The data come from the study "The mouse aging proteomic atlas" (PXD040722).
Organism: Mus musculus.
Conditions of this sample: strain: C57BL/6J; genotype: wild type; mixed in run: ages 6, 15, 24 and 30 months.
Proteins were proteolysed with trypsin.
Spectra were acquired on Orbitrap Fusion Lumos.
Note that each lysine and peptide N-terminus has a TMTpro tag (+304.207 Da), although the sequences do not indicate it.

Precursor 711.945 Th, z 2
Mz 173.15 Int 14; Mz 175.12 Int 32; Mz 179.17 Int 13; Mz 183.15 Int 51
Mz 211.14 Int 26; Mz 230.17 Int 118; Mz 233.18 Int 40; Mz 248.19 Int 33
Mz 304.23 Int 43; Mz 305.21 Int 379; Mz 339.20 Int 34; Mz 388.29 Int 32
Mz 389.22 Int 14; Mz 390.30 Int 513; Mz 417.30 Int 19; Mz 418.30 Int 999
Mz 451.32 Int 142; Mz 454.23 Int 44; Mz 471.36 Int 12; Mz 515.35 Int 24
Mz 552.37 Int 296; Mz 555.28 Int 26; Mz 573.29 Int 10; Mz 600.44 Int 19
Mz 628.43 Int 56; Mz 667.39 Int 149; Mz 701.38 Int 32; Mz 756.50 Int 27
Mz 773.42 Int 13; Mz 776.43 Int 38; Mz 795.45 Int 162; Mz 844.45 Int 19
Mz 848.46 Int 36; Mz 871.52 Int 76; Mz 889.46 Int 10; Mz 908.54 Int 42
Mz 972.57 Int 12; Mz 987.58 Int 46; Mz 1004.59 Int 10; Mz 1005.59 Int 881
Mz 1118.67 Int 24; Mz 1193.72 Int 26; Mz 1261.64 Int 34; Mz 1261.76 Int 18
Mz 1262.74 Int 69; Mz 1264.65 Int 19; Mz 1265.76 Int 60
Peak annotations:
ion	m/z
b1	418.30
y6	1005.59
a1	390.30
cleaved tag	305.21
y2	552.37
y4	795.45
y3	667.39
y1	451.32
b5	871.52
b3	628.43
PI-CO internal	183.15
y6-H2O	987.58
PIQD internal	454.23
y5	908.54
PIQ internal	339.20
b4	756.50
PI internal	211.14
PIQDT internal	555.28
b2	515.35
a3	600.44
y4-H2O²⁺	389.22
b6	972.57
Possible identities:
1. IPIQDTK, probability 99%
Modified residues: only the fixed ones | Formula: C52[13C]14H113N11[15N]4O18 | Species: Mus musculus | Order not fixed by the main ion series: none